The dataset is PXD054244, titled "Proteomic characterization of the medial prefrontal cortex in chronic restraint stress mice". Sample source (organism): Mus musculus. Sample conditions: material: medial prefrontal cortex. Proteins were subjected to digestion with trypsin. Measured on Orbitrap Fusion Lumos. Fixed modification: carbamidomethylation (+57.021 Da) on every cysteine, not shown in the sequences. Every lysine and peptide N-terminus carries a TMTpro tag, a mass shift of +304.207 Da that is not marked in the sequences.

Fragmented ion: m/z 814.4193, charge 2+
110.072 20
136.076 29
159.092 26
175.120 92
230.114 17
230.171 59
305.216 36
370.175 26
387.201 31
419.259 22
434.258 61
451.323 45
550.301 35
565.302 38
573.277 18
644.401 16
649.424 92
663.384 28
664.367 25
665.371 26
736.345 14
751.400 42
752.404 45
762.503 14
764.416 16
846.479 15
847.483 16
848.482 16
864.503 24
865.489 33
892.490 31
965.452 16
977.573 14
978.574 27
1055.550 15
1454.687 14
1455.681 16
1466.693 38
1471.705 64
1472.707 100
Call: NMITQYWPDR
Estimated confidence: high
Elemental formula: C67[13C]7H111N17[15N]2O20S; Calculated monoisotopic mass: 1626.8149 Da; Share of listed intensity explained: 32%; Backbone bonds with an ion: 7 of 9; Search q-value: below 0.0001; Precursor neutral mass: 1626.824 Da; Stretches of unproven order: T4-Q5, P8-D9
Interpreted peaks: 136.076 -> imm. Y, 159.092 -> imm. W, 175.120 -> y1, 305.216 -> cleaved tag, 370.175 -> y3-NH3, 387.201 -> y3, 419.259 -> b1, 550.301 -> b2, 573.277 -> y4, 663.384 -> b3, 736.345 -> y5, 892.490 -> b5, 965.452 -> y7, 1055.550 -> b6